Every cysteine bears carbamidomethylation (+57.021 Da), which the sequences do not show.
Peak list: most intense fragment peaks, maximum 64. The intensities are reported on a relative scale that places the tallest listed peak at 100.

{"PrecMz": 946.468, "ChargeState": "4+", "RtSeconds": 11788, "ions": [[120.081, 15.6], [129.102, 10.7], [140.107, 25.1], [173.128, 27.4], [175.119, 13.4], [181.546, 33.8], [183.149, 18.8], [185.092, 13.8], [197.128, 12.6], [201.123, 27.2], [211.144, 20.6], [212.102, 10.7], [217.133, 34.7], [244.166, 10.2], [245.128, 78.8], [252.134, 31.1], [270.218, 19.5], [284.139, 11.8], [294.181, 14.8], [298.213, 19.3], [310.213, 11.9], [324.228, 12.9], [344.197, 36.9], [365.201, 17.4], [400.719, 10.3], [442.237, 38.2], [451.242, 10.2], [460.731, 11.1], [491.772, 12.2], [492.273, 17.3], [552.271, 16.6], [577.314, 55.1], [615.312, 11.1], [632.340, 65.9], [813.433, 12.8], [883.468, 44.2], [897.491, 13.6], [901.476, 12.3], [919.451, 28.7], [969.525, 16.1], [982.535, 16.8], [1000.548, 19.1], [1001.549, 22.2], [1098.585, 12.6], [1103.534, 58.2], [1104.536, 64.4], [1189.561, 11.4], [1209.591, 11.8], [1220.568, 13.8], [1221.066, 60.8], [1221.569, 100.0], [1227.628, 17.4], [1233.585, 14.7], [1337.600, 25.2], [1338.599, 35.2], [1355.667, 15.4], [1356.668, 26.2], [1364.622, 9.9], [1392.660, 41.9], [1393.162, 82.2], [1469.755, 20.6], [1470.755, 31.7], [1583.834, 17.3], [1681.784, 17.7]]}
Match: K[Propionyl]IGYNPATVPFVPISGWHGDNMLEPSPNMPWFK [0.35]
Neutral mass: 3781.843 Da
Peaks accounted for: 120.08 is imm F, 129.10 is y1-H2O, 270.22 is a2, 294.18 is y2, 298.21 is b2, 310.21 is int VPI, 344.20 is int VPF, 365.20 is b6++, 400.72 is b7++, 442.24 is b8-H2O++, 451.24 is b8++, 491.77 is b9-H2O++, 552.27 is y9++, 577.31 is y4, 615.31 is b5-NH3, 632.34 is b5, 883.47 is b8-H2O, 901.48 is b8, 919.45 is y7, 982.54 is b9-H2O, 1000.55 is b9, 1001.55 is b9 isotope, 1103.53 is y9, 1104.54 is y9 isotope, 1220.57 is y21++

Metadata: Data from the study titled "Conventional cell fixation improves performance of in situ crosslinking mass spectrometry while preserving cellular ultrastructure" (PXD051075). Organisms in this study: Escherichia coli and Homo sapiens. Sample details: strain: A549; material: cells; treatment: no fixation; dose: 1 mM labeling reagent; time: 30 min labeling; medium: Ham's F-12K with 10% FBS. Protease: trypsin. Spectra were recorded on Orbitrap Eclipse using HCD fragmentation.